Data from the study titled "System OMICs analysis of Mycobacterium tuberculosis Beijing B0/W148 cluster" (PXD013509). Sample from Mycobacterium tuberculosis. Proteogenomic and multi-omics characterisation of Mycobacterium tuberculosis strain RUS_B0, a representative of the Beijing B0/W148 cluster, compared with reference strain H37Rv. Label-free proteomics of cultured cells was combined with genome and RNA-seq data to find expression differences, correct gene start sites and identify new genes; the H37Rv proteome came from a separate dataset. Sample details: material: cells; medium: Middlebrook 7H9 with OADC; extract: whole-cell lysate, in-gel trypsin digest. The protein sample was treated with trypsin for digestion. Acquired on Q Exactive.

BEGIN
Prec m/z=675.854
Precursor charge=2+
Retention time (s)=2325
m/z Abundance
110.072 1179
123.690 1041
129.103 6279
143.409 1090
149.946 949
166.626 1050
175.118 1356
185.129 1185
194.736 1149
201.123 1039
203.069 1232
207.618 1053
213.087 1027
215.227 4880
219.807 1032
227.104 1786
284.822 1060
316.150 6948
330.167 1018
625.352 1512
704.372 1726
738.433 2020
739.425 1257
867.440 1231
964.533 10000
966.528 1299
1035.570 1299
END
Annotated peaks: 175.12 (y1+); 625.35 (y5+); 738.43 (y6+); 964.53 (y8+); 1035.57 (y9+); 203.07 (b2+); 316.15 (b3+); 185.13 (int(IA)); 227.10 (int(PE)); 110.07 (immonium H)
Shortlist: {"SDIAPELAEHLR": "99%"}
Mods: none | Intensity explained: 50% | Backbone bonds with an ion: 6 of 11 | Protein match: UPF0182 protein Rv3193c (Rv3193c, P9WFL3) | Residues: 686-697 | Protein's organism: Mycobacterium tuberculosis | Observed mass: 1349.693 Da | Order not shown by the fragments: S1-D2, P5-E6, A8-L11